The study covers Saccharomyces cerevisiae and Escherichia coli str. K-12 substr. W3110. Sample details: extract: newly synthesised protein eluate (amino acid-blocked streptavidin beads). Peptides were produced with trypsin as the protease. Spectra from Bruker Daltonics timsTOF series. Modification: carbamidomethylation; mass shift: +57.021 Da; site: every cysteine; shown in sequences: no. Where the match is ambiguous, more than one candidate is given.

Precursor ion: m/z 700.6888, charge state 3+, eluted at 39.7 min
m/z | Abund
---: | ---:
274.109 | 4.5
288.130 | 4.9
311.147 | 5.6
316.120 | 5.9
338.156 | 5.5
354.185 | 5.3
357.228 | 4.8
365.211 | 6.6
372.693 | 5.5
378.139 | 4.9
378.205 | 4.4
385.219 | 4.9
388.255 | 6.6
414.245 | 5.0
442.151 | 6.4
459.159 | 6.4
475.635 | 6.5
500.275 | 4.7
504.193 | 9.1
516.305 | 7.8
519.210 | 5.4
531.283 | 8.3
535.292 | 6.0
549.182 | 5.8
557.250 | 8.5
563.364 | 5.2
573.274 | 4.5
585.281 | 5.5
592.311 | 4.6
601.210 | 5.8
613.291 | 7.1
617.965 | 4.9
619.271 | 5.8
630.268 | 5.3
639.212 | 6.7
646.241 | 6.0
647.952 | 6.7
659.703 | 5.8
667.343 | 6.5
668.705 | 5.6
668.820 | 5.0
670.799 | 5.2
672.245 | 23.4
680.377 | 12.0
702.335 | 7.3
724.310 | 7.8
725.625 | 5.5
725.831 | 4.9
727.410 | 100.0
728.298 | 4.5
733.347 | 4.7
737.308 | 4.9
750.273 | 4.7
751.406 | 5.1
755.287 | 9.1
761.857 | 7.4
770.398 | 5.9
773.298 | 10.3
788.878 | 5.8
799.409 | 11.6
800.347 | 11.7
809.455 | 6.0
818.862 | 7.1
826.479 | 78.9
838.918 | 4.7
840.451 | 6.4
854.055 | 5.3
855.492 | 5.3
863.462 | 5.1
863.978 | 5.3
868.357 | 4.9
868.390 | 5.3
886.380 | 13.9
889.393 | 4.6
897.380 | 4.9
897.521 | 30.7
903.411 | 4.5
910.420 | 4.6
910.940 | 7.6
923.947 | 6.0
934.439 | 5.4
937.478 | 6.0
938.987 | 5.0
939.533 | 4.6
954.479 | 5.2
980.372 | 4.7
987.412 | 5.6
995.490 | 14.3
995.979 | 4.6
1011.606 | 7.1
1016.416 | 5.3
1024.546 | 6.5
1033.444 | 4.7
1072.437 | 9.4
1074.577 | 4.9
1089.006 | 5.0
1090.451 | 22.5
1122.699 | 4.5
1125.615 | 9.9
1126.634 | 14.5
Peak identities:
  274.109 b3
  388.255 y3
  504.193 b5
  516.305 y5
  601.210 b6-H2O
  672.245 b7-H2O
  727.410 y8
  773.298 b8-H2O
  809.455 y9-NH3
  826.479 y9
  863.462 y18 2+
  886.380 b9-H2O
  897.521 y10
  1072.437 b11-H2O
  1090.451 b11
  1125.615 y12
Proposed peptides:
#1 SGETEDATIADLAVGT(-18.01)AAGQIK	35%
#2 other	65%